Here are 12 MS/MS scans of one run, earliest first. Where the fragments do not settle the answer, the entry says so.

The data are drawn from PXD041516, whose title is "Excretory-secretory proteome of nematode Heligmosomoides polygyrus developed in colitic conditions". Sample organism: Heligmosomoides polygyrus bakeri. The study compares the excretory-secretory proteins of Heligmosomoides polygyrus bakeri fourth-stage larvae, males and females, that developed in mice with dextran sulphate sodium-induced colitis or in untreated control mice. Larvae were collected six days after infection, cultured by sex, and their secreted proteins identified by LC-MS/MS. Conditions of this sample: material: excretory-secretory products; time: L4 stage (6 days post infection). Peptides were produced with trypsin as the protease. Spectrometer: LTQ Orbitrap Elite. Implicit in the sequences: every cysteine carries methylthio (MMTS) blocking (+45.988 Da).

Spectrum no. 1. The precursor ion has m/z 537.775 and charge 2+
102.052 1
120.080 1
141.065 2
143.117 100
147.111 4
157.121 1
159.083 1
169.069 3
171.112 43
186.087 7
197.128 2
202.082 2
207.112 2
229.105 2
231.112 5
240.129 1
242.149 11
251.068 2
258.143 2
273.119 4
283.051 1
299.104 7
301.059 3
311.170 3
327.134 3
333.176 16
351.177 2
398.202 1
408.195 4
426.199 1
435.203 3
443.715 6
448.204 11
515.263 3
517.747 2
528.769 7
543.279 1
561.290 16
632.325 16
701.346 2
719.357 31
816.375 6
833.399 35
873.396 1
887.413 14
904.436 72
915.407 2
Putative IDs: {"GIANSALDGEK": "75%"}
Assignments: a2 at 143.12 | y1 at 147.11 | b2 at 171.11 | internal-AN at 186.09 | internal-NS at 202.08 | b3 at 242.15 | y2-H2O at 258.14 | internal-ANS at 273.12 | y3 at 333.18 | y7-H2O^2 at 351.18 | y8-H2O^2 at 408.20 | b5-NH3 at 426.20 | y9-H2O^2 at 443.72 | y4 at 448.20 | prec-H2O^2 at 528.77 | y5-H2O at 543.28 | y5 at 561.29 | y6 at 632.33 | y7-H2O at 701.35 | y7 at 719.36 | y8-NH3 at 816.38 | y8 at 833.40 | y9-NH3 at 887.41 | y9 at 904.44

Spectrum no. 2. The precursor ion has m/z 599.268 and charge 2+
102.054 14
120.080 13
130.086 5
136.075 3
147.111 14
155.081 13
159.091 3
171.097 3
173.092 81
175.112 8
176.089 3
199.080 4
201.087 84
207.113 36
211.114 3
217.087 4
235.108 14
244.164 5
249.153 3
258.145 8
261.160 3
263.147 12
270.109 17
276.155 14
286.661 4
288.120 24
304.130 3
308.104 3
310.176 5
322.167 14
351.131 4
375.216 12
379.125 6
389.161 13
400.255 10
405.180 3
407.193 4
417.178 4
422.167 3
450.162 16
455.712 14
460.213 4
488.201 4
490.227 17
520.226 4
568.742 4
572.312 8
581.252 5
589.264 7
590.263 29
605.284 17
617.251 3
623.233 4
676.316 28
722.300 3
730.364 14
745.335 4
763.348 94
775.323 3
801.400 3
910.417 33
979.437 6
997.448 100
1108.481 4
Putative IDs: {"AESFSADDVEK": "99%"}
PTMs: none
Molecular formula: C50H76N12O22
Explained intensity: 74%
Assignments: Imm-E at 102.05 | Imm-F at 120.08 | y1-NH3 at 130.09 | y1 at 147.11 | a2 at 173.09 | b2 at 201.09 | internal-SF-CO at 207.11 | internal-SF at 235.11 | y2-H2O at 258.15 | b3-H2O at 270.11 | y2 at 276.16 | b3 at 288.12 | b4-H2O at 417.18 | y8^2 at 455.71 | y9-H2O^2 at 490.23 | prec-H2O^2 at 590.26 | y5 at 605.28 | y6 at 676.32 | y7-H2O at 745.34 | y7 at 763.35 | y8 at 910.42 | y9-H2O at 979.44 | y9 at 997.45 | y10-H2O at 1108.48

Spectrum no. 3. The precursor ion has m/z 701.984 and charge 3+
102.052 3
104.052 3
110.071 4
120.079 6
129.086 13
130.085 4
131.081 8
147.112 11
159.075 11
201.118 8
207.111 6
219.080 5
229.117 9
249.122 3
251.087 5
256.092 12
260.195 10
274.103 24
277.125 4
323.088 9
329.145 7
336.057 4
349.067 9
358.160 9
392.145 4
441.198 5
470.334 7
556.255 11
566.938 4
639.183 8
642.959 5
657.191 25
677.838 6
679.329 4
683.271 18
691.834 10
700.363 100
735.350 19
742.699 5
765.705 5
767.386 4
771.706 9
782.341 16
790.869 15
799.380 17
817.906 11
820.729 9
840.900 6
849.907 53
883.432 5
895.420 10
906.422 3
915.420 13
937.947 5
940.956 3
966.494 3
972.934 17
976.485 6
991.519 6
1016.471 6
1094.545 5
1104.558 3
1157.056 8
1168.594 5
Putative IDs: {"ASDMTQDM[+15.9949]IQDHDEPILK selected as M+1": "99%"}
PTMs: oxidation on M8
Molecular formula: C86H139N23O34S2
Explained intensity: 41%
Assignments: Imm-M at 104.05 | Imm-H at 110.07 | y1-NH3 at 130.09 | a2 at 131.08 | y1 at 147.11 | b2 at 159.08 | b3-H2O at 256.09 | y2 at 260.20 | b3 at 274.10 | y4 at 470.33 | y11^2 at 677.84 | y12^2 at 735.35 | y13-NH3^2 at 790.87 | y13^2 at 799.38 | y14-CH4SO^2 at 817.91 | y14-H2O^2 at 840.90 | y14^2 at 849.91 | y15-H2O^2 at 906.42 | y15^2 at 915.42 | y8 at 966.49 | y16^2 at 972.93 | y17^2 at 1016.47 | y9 at 1094.55

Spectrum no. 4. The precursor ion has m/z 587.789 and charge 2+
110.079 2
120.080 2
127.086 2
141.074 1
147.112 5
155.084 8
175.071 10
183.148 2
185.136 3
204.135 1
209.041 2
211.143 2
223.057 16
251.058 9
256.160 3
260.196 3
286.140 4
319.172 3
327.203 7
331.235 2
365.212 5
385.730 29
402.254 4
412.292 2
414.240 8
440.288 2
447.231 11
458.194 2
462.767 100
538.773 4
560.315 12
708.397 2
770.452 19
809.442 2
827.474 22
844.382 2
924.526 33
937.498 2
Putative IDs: {"TCPGPLIQSGR": "99%"}
PTMs: only the fixed ones
Molecular formula: C48H83N15O15S2
Explained intensity: 74%
Assignments: internal-PL-CO at 183.15 | internal-PL at 211.14 | a2 at 223.06 | y3 at 319.17 | y7^2 at 385.73 | y8^2 at 414.24 | y4 at 447.23 | y9^2 at 462.77 | y5 at 560.32 | y7 at 770.45 | y8 at 827.47 | y9 at 924.53

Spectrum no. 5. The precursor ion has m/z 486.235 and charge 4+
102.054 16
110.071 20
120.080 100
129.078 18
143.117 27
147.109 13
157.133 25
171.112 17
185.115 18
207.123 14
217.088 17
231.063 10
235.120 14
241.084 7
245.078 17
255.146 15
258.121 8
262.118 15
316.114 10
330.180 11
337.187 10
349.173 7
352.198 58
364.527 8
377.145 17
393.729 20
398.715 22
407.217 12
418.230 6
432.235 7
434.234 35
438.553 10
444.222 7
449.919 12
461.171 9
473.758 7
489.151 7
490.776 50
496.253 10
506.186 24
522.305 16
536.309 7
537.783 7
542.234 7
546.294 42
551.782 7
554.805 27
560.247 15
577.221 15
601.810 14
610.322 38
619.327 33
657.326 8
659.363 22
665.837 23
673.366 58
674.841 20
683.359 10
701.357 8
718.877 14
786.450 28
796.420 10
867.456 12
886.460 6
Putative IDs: {"FNDEAQQ[+0.9840]QLAHHGLPHV": "80%", "FNDEAQQQ[+0.9840]LAHHGLPHV": "10%", "FNDEAQ[+0.9840]QQLAHHGLPHV": "10%"}
The fragments leave the site open.
Assignments (first sequence): Imm-E at 102.05 | Imm-H at 110.07 | Imm-F at 120.08 | internal-GL-CO at 143.12 | internal-GL at 171.11 | internal-PH-CO at 207.12 | internal-PH at 235.12 | internal-DE at 245.08 | y2 at 255.15 | b2 at 262.12 | internal-DEA at 316.11 | y6^2 at 330.18 | y3 at 352.20 | b3 at 377.15 | y7^2 at 398.72 | y8^2 at 434.23 | y9^2 at 490.78 | b4 at 506.19 | y5 at 522.31 | y10-NH3^2 at 546.29 | y10^2 at 554.81 | b5 at 577.22 | y11^2 at 619.33 | y6 at 659.36 | y12-NH3^2 at 674.84 | y12^2 at 683.36 | y13^2 at 718.88 | y7 at 796.42 | y8 at 867.46

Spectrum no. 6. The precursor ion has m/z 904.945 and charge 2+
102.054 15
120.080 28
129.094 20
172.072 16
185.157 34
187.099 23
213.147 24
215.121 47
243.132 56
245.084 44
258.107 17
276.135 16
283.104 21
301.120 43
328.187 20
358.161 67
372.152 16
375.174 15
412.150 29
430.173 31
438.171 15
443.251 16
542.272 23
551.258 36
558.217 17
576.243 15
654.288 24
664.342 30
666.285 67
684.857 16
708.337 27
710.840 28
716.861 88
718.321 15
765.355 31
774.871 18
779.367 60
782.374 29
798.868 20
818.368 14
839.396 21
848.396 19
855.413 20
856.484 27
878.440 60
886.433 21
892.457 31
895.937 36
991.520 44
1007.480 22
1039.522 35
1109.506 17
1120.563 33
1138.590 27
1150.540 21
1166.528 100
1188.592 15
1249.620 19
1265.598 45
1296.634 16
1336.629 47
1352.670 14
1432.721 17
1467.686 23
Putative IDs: {"LEDIAVGGMNVADFNNK selected as M+2": "99%"}
PTMs: none
Molecular formula: C77H123N21O27S
Explained intensity: 22%
Assignments: Imm-E at 102.05 | Imm-F at 120.08 | b2 at 243.13 | b3 at 358.16 | y6 at 708.34 | b9 at 886.43 | y10 at 1109.51 | y11 at 1166.53 | y12 at 1265.60 | y13 at 1336.63

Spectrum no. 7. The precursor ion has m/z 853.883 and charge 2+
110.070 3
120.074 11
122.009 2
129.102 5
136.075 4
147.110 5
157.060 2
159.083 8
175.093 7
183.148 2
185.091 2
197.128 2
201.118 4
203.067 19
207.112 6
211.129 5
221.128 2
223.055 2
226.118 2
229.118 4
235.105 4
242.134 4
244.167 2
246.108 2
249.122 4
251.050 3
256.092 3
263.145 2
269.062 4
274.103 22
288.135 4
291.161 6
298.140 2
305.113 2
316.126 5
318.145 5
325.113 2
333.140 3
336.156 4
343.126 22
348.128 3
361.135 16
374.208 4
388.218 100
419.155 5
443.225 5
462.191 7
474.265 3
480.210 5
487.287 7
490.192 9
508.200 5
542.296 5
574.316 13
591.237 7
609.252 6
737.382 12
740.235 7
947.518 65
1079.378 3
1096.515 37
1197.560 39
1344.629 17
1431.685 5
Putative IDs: {"SDASFTCPIYSVPGSK selected as M+2": "90%"}
PTMs: only the fixed ones
Molecular formula: C74H113N17O25S2
Explained intensity: 80%
Assignments: y1-H2O at 129.10 | Imm-Y at 136.08 | y1 at 147.11 | internal-VP at 197.13 | b2 at 203.07 | internal-SF-CO at 207.11 | internal-FT-CO at 221.13 | internal-TC-CO at 223.06 | internal-SF at 235.11 | a3 at 246.11 | internal-FT at 249.12 | internal-TC at 251.05 | b3-H2O at 256.09 | b3 at 274.10 | internal-SFT-H2O at 318.15 | a4 at 333.14 | internal-SFT at 336.16 | b4-H2O at 343.13 | b4 at 361.14 | internal-PIY at 374.21 | y4 at 388.22 | y9^2 at 474.27 | a5 at 480.21 | y5 at 487.29 | b5-H2O at 490.19 | b5 at 508.20 | y6 at 574.32 | b6-H2O at 591.24 | b6 at 609.25 | y7 at 737.38 | b7-H2O at 740.24 | y9 at 947.52 | y10 at 1096.52 | y11 at 1197.56 | y12 at 1344.63

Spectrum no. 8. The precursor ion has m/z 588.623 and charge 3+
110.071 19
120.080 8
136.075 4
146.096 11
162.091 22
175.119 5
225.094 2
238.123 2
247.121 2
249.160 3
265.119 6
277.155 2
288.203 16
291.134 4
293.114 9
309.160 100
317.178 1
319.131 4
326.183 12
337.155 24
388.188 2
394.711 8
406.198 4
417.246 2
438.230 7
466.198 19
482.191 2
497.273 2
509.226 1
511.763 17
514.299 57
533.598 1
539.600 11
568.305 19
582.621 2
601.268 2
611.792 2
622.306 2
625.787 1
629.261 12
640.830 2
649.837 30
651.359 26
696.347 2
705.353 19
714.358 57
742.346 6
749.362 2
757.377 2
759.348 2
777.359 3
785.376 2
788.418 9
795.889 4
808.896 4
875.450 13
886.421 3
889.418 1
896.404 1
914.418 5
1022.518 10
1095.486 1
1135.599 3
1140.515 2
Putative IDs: {"[+26.0157]-FYEYLFSHHPELR": "85%"}
PTMs: an acetaldehyde adduct on the N-terminus
Explained intensity: 87%
Assignments: Imm-H at 110.07 | Imm-F at 120.08 | Imm-Y at 136.08 | a1 at 146.10 | y1 at 175.12 | internal-YL-CO at 249.16 | internal-YE-CO at 265.12 | internal-YL at 277.16 | y2 at 288.20 | internal-YE at 293.11 | a2 at 309.16 | y5-H2O^2 at 317.18 | y5^2 at 326.18 | b2 at 337.16 | internal-EYL-H2O at 388.19 | y6^2 at 394.71 | internal-EYL at 406.20 | y3 at 417.25 | y7^2 at 438.23 | b3 at 466.20 | y4-NH3 at 497.27 | internal-FSHH at 509.23 | y8^2 at 511.76 | y4 at 514.30 | y9^2 at 568.31 | prec-H2O^3 at 582.62 | a4 at 601.27 | b9^2 at 625.79 | b4 at 629.26 | y10-H2O^2 at 640.83 | y10^2 at 649.84 | y5 at 651.36 | y11-H2O^2 at 705.35 | y11^2 at 714.36 | b5 at 742.35 | y6 at 788.42 | y12^2 at 795.89 | y7 at 875.45 | b6 at 889.42 | y8 at 1022.52 | b8-H2O at 1095.49 | y9 at 1135.60

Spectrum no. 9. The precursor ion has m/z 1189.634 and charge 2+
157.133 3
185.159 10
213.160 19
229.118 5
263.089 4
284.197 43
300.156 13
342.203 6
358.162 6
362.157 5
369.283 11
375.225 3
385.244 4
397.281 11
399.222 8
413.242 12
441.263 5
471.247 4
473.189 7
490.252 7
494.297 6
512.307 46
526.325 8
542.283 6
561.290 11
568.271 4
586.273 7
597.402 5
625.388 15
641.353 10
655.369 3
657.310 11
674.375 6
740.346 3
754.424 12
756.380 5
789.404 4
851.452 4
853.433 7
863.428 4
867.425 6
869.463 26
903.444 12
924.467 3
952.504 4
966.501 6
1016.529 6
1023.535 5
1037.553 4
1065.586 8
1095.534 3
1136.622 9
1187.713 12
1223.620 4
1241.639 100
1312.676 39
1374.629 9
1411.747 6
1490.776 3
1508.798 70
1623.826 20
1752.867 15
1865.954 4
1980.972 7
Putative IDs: {"LVAIDIEDPVAPQINDIADVEK selected as M+1": "99%"}
PTMs: none
Molecular formula: C105H173N25O37
Explained intensity: 77%
Assignments: b2 at 213.16 | internal-ID at 229.12 | b3 at 284.20 | internal-AID at 300.16 | internal-IDI at 342.20 | internal-DIE at 358.16 | y3 at 375.23 | b4 at 397.28 | internal-VAID at 399.22 | internal-AIDI at 413.24 | internal-IDIE at 471.25 | internal-DIED at 473.19 | y4 at 490.25 | b5-H2O at 494.30 | b5 at 512.31 | y5 at 561.29 | internal-PQIND at 568.27 | a6 at 597.40 | b6 at 625.39 | y6 at 674.38 | y7 at 789.40 | b8-H2O at 851.45 | b8 at 869.46 | y8 at 903.44 | y17-H2O^2 at 924.47 | y9 at 1016.53 | b10 at 1065.59 | b11 at 1136.62 | y11-H2O at 1223.62 | y11 at 1241.64 | y12 at 1312.68 | y13 at 1411.75 | y14-H2O at 1490.78 | y14 at 1508.80 | y15 at 1623.83 | y16 at 1752.87 | y17 at 1865.95 | y18 at 1980.97

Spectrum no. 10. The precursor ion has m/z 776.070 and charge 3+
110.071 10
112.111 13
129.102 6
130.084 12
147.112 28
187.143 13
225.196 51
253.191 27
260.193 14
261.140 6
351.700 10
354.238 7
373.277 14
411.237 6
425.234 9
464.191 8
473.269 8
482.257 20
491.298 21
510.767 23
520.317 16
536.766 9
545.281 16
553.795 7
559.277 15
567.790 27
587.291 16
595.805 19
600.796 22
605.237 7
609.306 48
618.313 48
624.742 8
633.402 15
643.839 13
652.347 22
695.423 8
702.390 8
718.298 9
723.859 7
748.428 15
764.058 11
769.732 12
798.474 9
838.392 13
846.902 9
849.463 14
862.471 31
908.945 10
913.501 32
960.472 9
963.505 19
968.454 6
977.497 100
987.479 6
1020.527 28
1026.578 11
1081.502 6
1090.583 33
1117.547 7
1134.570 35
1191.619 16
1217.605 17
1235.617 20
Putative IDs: unknown

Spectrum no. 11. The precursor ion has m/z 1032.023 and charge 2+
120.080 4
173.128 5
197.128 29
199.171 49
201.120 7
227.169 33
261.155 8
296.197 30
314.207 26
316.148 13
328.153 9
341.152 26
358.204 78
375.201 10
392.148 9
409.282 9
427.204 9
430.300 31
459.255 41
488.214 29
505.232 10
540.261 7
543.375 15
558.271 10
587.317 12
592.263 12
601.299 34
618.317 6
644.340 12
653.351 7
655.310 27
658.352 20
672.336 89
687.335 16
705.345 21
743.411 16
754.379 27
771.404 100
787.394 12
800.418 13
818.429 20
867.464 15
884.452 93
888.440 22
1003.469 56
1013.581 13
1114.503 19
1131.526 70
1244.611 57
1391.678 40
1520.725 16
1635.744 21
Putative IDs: {"LISLDEFLQDTEAQTPNK selected as M+1": "99%"}
PTMs: none
Molecular formula: C90H144N22O33
Explained intensity: 46%
Assignments: Imm-F at 120.08 | y2 at 261.16 | b3-H2O at 296.20 | b3 at 314.21 | internal-SLD at 316.15 | y3 at 358.20 | internal-DEF at 392.15 | b4-H2O at 409.28 | y4 at 459.26 | internal-LDEF at 505.23 | y5 at 587.32 | b6-H2O at 653.35 | y6 at 658.35 | y12-H2O^2 at 687.34 | y7 at 787.39 | b7-H2O at 800.42 | b7 at 818.43 | y8 at 888.44 | y9 at 1003.47 | y10-NH3 at 1114.50 | y10 at 1131.53 | y11 at 1244.61 | y12 at 1391.68 | y13 at 1520.73 | y14 at 1635.74

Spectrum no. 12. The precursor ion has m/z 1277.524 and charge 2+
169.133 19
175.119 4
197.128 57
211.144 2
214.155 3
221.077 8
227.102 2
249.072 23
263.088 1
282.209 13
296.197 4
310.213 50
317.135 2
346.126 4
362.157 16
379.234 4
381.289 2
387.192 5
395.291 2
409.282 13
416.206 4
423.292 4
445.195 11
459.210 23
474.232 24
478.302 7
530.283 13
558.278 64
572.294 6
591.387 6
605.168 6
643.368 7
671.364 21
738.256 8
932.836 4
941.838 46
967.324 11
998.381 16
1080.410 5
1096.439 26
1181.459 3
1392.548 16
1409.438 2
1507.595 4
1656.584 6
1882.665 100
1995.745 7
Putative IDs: {"VCIPVIPECDNPTLNDCDSPDR selected as M+1": "99%"}
PTMs: only the fixed ones
Molecular formula: C102H165N27O37S6
Explained intensity: 87%
Assignments: internal-PV-CO at 169.13 | y1 at 175.12 | internal-PV at 197.13 | internal-IP at 211.14 | a2 at 221.08 | internal-PE at 227.10 | b2 at 249.07 | internal-CI at 263.09 | internal-IPV at 310.21 | b3 at 362.16 | b4 at 459.21 | y4 at 474.23 | a5 at 530.28 | b5 at 558.28 | internal-PECDN at 605.17 | a6 at 643.37 | b6 at 671.36 | y6 at 738.26 | y16-H2O^2 at 932.84 | y16^2 at 941.84 | y8 at 967.32 | y17^2 at 998.38 | y9 at 1080.41 | y19^2 at 1096.44 | y10 at 1181.46 | y12 at 1392.55 | y13 at 1507.60 | y14 at 1656.58 | y16 at 1882.67 | y17 at 1995.75